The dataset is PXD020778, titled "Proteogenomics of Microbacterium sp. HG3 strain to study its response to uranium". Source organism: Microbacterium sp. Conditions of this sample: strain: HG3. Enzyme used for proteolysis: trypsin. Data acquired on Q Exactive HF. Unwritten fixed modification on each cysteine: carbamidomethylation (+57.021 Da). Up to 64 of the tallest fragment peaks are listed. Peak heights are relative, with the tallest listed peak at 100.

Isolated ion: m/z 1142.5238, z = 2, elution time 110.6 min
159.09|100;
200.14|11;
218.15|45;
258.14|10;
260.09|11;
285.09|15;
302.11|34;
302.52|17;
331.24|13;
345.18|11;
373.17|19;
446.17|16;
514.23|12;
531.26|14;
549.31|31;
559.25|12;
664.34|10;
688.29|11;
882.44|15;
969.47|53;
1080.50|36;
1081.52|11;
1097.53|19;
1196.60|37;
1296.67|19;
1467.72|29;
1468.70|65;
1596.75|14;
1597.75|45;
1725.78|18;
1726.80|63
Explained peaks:
* 218.15 = y2
* 331.24 = y3
* 549.31 = y5
* 664.34 = y6
* 882.44 = y8
* 969.47 = y9
* 1097.53 = y10
* 1196.60 = y11
* 1467.72 = y14
* 1596.75 = y15
* 302.11 = b2
* 446.17 = b4
* 559.25 = b5
* 688.29 = b6
* 200.14 = y2-H2O
* 1080.50 = y10-NH3
* 531.26 = a5
* 258.14 = int. SGI
* 260.09 = int. DSG
* 373.17 = int. DSGI
* 159.09 = immonium W
Peptide: WDSGIEEGDVVQSAFDSMIAK
Posterior probability: 99%
Mods: none
Theoretical neutral mass: 2283.0365 Da
Share of listed intensity explained: 66%
Bonds covered: 13 of 20
Measured neutral mass: 2283.033 Da
Residues whose order the peaks leave open: W1-D2, S3-G4, G8-V10, A14-F15, S17-M18, A20-K21